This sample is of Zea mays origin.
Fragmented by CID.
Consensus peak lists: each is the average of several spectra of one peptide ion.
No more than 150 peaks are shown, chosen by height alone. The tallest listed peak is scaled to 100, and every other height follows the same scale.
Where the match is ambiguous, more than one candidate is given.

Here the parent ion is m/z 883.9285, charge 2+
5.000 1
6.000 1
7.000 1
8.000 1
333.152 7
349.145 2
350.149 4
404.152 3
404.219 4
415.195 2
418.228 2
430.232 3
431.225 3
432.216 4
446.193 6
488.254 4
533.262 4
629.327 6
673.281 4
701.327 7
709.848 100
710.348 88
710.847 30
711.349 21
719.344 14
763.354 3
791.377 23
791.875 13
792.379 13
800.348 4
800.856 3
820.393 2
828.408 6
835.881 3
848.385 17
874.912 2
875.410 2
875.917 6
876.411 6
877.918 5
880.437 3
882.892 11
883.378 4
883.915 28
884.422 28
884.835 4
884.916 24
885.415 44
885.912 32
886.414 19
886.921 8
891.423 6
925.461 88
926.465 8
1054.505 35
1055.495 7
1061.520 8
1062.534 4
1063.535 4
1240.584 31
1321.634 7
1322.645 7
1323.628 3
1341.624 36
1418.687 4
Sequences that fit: {"ANYPPYGIDFAAGPTGR": "secure, 99%"}
Backbone bonds with an ion: 7 of 16 | Stretches of unproven order: A1-N2, P5-Y6, G7-I8, D9-F10, A11-G13, P14-R17
Ions assigned:
709.848	y14^2
710.348	y14^2 13C
885.415	precursor^2 13C3
710.847	y14^2 13C2
884.422	precursor^2 13C
883.915	precursor^2
884.916	precursor^2 13C2
791.377	y15^2
711.349	y14^2 13C3
792.379	y15^2 13C2
791.875	y15^2 13C
1061.520	y11
1321.634	y13
1322.645	y13 13C
701.327	y14-17^2
629.327	y7
446.193	b4
891.423	y9
1418.687	y14
1062.534	y11 13C
1063.535	y11 13C2
430.232	y4
431.225	internal PYGI
1323.628	y13 13C2
349.145	b3
875.410	precursor-17^2
415.195	internal PPYG
874.912	precursor-18^2